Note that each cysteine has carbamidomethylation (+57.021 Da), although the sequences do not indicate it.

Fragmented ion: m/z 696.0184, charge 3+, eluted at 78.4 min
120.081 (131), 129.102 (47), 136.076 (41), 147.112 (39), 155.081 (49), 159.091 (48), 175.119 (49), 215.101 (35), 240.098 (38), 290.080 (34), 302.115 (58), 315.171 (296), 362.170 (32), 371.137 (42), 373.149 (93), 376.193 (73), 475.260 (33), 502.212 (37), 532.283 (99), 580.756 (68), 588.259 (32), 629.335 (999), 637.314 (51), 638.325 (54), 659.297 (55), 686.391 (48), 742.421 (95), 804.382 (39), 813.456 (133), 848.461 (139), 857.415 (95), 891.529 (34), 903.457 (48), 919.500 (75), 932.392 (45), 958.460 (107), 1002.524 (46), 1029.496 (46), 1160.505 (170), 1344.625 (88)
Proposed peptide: SKDADAATGDLDIAIPGVGSGR
Conf.: 99%
Modifications: none | Monoisotopic mass: 2085.0338 Da | Bond coverage: 11 of 21 | Protein: Translation initiation factor IF-2, chloroplastic (AXG93_2189s1110, A0A176WQT9) | Location: 418-439 | Neutral mass: 2085.033 Da
Fragment assignments:
- y1, 175.119
- y4, 376.193
- y5, 475.260
- y6, 532.283
- y7, 629.335
- y7++, 315.171
- y8, 742.421
- y9, 813.456
- b6, 588.259
- b7, 659.297
- b10, 932.392
- b12, 1160.505
- b12++, 580.756
- b14, 1344.625
- int. PG, 155.081
Likely co-fragmented peptide: VDFATGYIDYAR [z=2] - b2 215.101, b3 362.170, y7 857.415, y8 958.460, y9 1029.496

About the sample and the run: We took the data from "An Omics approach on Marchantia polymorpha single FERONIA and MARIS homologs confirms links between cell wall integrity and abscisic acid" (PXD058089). Species of origin: Marchantia polymorpha. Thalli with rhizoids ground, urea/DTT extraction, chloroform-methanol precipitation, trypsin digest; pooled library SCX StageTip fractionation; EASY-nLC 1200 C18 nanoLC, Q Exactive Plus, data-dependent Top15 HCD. Peptides were generated by digestion with trypsin. Mass spectrometer Q Exactive Plus, fragmentation HCD.